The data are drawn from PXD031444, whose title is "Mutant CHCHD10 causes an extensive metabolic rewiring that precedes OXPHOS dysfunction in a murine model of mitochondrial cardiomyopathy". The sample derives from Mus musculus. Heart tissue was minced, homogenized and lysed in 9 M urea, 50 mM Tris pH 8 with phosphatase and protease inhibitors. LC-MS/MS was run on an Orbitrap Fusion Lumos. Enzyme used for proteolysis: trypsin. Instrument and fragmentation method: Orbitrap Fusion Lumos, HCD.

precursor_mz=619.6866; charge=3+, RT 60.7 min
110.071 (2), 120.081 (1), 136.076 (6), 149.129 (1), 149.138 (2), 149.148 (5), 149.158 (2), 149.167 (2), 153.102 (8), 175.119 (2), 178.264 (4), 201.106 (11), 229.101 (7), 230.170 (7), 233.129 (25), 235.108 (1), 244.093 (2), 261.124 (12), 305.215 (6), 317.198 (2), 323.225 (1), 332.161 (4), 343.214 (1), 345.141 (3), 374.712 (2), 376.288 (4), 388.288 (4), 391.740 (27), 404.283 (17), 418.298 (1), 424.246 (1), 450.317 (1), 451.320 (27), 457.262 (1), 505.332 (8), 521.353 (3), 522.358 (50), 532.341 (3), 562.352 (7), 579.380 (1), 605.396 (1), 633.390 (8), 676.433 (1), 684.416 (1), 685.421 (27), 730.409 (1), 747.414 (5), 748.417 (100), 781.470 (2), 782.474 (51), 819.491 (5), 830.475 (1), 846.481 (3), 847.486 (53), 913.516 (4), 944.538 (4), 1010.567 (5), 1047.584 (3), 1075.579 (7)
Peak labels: b5 = 748.417 | b6 = 847.486 | y4 = 782.474 | y2 = 522.358 | y3 = 685.421 | y1 = 451.320 | y4²⁺ = 391.740 | internal PY-CO = 233.129 | b1 = 404.283 | internal PY = 261.124 | internal PM-CO = 201.106 | b4 = 633.390 | b2 = 505.332 | internal PM = 229.101 | b8 = 1075.579 | b3 = 562.352 | Imm-Y = 136.076 | intact tag = 305.215 | a6 = 819.491 | y6 = 1010.567 | b7 = 944.538 | y5 = 913.516 | internal PYA = 332.161 | a1 = 376.288 | internal TGAD = 345.141 | a8 = 1047.584 | internal GAD = 244.093 | a4 = 605.396 | y5²⁺ = 457.262 | b5-H2O = 730.409 | y3²⁺ = 343.214 | internal YA = 235.108
Sequence: [+304.2071]-VTGADVPMPYAK[+304.2071]
Estimated confidence: 99%
Modifications: a TMTpro tag on the N-terminus and a TMTpro tag on K12
Chemical formula: C72[13C]14H139N15[15N]4O23S
Precursor mass error: +0.9 ppm
Share of listed intensity explained: 88%
Backbone bonds with an ion: 11 of 11
Organism: Mus musculus
Residues the ladder does not order: none